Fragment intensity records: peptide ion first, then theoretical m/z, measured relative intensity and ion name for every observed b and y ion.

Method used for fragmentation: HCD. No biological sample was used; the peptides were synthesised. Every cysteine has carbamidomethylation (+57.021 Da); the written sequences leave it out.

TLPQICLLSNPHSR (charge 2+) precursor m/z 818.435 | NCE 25
711.370 <999>(y12^2)  1083.536 <95>(y9)  496.263 <79>(y4)  697.338 <64>(y6)  1196.620 <52>(y10)
810.422 <50>(y7)  1421.732 <41>(y12)  610.306 <34>(y5)  923.506 <28>(y8)  553.334 <21>(b5)
215.139 <20>(b2)  440.250 <15>(b4)  767.912 <13>(y13^2)  1324.679 <11>(y11)  262.151 <11>(y2)
939.533 <10>(b8)  826.449 <10>(b7)  175.119 <8>(y1)  1140.608 <6>(b10)  662.843 <6>(y11^2)
598.814 <6>(y10^2)  713.365 <5>(b6)  1374.720 <5>(b12)  399.210 <4>(y3)  1026.565 <3>(b9)
312.192 <3>(b3)  1461.752 <2>(b13)

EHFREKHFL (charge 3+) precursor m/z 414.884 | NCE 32
279.170 <999>(y2)  132.102 <758>(y1)  267.109 <710>(b2)  827.416 <703>(b6)  488.772 <669>(y7^2)
556.275 <507>(b8^2)  482.741 <359>(b7^2)  557.301 <228>(y8^2)  416.229 <188>(y3)  570.278 <178>(b4)
414.212 <110>(b6^2)  415.238 <85>(y6^2)

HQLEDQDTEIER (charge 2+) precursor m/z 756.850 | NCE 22
1247.575 <999>(y10)  266.125 <861>(b2)  688.320 <599>(y11^2)  623.278 <277>(b5)  890.421 <258>(y7)
1134.491 <258>(y9)  647.336 <236>(y5)  866.364 <235>(b7)  1005.448 <196>(y8)  379.209 <195>(b3)
1375.634 <157>(y11)  508.251 <123>(b4)  175.119 <117>(y1)  762.363 <93>(y6)  417.246 <91>(y3)
1338.581 <80>(b11)  751.337 <67>(b6)  304.162 <66>(y2)  624.291 <59>(y10^2)  1096.454 <44>(b9)

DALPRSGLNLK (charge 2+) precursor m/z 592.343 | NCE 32
924.490 <999>(b9)  884.531 <681>(y8)  534.830 <626>(y10^2)  147.113 <501>(y1)  442.769 <364>(y8^2)
187.071 <354>(b2)  1037.574 <323>(b10)  810.447 <283>(b8)  260.197 <262>(y2)  499.311 <194>(y9^2)
300.155 <120>(b3)  374.240 <87>(y3)  997.615 <49>(y9)  697.363 <44>(b7)  462.749 <44>(b9^2)
553.309 <39>(b5)  631.377 <35>(y6)  519.291 <26>(b10^2)  787.478 <24>(y7)  544.345 <17>(y5)
640.341 <16>(b6)  487.324 <7>(y4)  405.727 <6>(b8^2)  397.208 <5>(b4)  349.185 <5>(b7^2)

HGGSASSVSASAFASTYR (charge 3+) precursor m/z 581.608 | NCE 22
744.367 <999>(y6)  597.299 <636>(y5)  526.262 <556>(y4)  902.437 <398>(y8)  815.405 <330>(y7)
573.762 <279>(b13^2)  464.710 <268>(b11^2)  385.675 <265>(b9^2)  683.311 <255>(b8)  584.242 <174>(b7)
999.449 <173>(b12)  609.281 <167>(b14^2)  500.228 <154>(b12^2)  1060.506 <143>(y10)  439.230 <140>(y3)
342.159 <135>(b8^2)  421.194 <124>(b10^2)  372.687 <116>(y6^2)  973.474 <97>(y9)  841.380 <97>(b10)
770.343 <94>(b9)  338.182 <85>(y2)  451.722 <60>(y8^2)  530.757 <57>(y10^2)  487.241 <46>(y9^2)
928.412 <40>(b11)  408.206 <40>(y7^2)  652.797 <40>(b15^2)  497.210 <36>(b6)  175.119 <36>(y1)
580.291 <23>(y11^2)  410.178 <15>(b5)  292.625 <12>(b7^2)  195.088 <6>(b2)

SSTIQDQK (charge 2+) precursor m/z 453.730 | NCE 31
732.389 <999>(y6)  518.257 <876>(y4)  631.341 <759>(y5)  275.171 <590>(y2)  147.113 <589>(y1)
175.071 <456>(b2)  390.198 <381>(y3)  819.421 <190>(y7)  316.174 <54>(y5^2)

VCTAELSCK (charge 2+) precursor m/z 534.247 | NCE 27
808.387 <999>(y7)  260.106 <525>(b2)  484.712 <344>(y8^2)  707.339 <267>(y6)  968.418 <177>(y8)
636.302 <149>(y5)  394.175 <149>(y3)  507.260 <131>(y4)  307.143 <67>(y2)  361.154 <59>(b3)
147.113 <26>(y1)  561.234 <15>(b5)  432.191 <13>(b4)  354.173 <11>(y6^2)  674.318 <7>(b6)
404.697 <7>(y7^2)  318.655 <2>(y5^2)  761.350 <1>(b7)  921.380 <1>(b8)

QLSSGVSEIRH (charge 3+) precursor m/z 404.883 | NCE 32
641.337 <999>(y5)  425.262 <377>(y3)  156.077 <299>(y1)  554.305 <275>(y4)  321.172 <154>(y5^2)
797.426 <147>(y7)  312.178 <105>(y2)  399.217 <71>(y7^2)  442.733 <57>(y8^2)  740.405 <56>(y6)
370.706 <42>(y6^2)  884.458 <35>(y8)  213.135 <33>(y3^2)  242.150 <25>(b2)  473.235 <22>(b5)
971.490 <14>(y9)